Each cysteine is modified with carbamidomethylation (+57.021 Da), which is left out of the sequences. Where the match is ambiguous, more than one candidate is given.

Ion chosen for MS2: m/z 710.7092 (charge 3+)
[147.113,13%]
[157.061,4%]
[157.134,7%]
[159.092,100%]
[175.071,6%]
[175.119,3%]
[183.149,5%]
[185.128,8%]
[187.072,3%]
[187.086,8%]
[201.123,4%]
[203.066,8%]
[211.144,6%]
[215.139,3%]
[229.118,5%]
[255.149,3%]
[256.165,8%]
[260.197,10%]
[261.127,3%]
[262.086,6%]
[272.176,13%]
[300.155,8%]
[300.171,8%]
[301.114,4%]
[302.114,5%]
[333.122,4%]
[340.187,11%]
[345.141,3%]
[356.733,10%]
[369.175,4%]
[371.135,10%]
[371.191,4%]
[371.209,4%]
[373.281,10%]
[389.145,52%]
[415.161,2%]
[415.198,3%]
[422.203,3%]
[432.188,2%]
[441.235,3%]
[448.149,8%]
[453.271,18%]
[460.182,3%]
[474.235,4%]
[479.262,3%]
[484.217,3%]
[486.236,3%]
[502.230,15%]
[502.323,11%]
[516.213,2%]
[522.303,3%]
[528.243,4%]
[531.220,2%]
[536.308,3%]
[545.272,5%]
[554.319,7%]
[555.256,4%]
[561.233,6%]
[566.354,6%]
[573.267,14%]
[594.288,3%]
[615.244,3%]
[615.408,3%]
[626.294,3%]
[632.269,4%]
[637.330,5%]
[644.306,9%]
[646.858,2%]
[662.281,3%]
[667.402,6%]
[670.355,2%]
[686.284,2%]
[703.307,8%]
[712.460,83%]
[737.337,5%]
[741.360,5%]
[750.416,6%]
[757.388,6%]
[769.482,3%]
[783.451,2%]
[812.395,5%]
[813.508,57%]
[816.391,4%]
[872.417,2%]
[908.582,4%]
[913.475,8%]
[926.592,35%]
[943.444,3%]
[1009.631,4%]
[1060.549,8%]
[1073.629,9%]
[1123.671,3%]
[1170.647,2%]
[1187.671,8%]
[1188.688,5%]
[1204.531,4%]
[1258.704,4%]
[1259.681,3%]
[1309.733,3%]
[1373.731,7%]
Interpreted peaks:
147.11: y1
157.13: int(LA-CO)
159.09: imm(W)
175.07: a2
183.15: int(PI-CO)
185.13: int(LA)
187.07: int(DA)
201.12: int(LD-CO)
203.07: b2
211.14: int(PI)
215.14: int(LT)
229.12: int(LD)
256.17: int(LAA)
260.20: y2
261.13: int(M(+15.99)L)
262.09: int(NM(+15.99))
272.18: int(WL-CO)
300.16: int(ALD)
300.17: int(WL)
301.11: int(DAN)
302.11: int(DW)
333.12: int(ANM(+15.99))
340.19: int(PIE)
356.73: y6 2+
371.14: b3-H2O
371.19: int(AALD)
371.21: int(WLA)
373.28: y3
389.15: b3
415.20: int(DWL)
441.24: int(TPIE)
448.15: int(DANM(+15.99))
453.27: int(PIEL)
474.24: a4
484.22: b4-H2O
486.24: int(DWLA)
502.23: b4
502.32: y4
545.27: a5
555.26: b5-H2O
566.35: int(PIELI)
573.27: b5
615.41: y5
626.29: b6-H2O
644.31: b6
712.46: y6
757.39: b7
813.51: y7
872.42: b8
908.58: y8-H2O
926.59: y8
943.44: b9
1009.63: y9-CH4SO
1073.63: y9
1123.67: y10-CH4SO
1170.65: y10-NH3
1187.67: y10
1204.53: b11
1258.70: y11
1309.73: y12-CH4SO
1373.73: y12
Candidate sequences:
* SDWLAALDANM(+15.99)LTPIELIK (confidence 0.99)
Chemical formula: C96H156N22O30S; Monoisotopic mass: 2129.1078 Da; Mass error: -1.0 ppm; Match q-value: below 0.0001; Protein match: Dehydrogenase with different specificities (Related to short-chain alcohol dehydrogenases) (H16_A0931, Q0KD44); Position in protein: 106-124; Protein's organism: Cupriavidus necator; Measured neutral mass: 2129.106 Da; Order taken from the database: S1-D2
Probable second peptide in the scan: SSLNQLFALTNMAFDGFQK (3+), giving y4 479.26, y5 594.29, y6 741.36, y7 812.40

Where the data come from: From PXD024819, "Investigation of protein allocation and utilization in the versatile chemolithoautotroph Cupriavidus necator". The material is from Cupriavidus necator H16. Recorded for this sample: strain: H16 (DSM 428); genome: GCA_000009285.2; material: whole cells; setting: chemostat steady state; medium: minimal medium, ammonium limitation (fructose carbon source); dilution rate: 0.20 per hour. The protease used was trypsin. MS/MS on Q Exactive HF, fragmentation by HCD.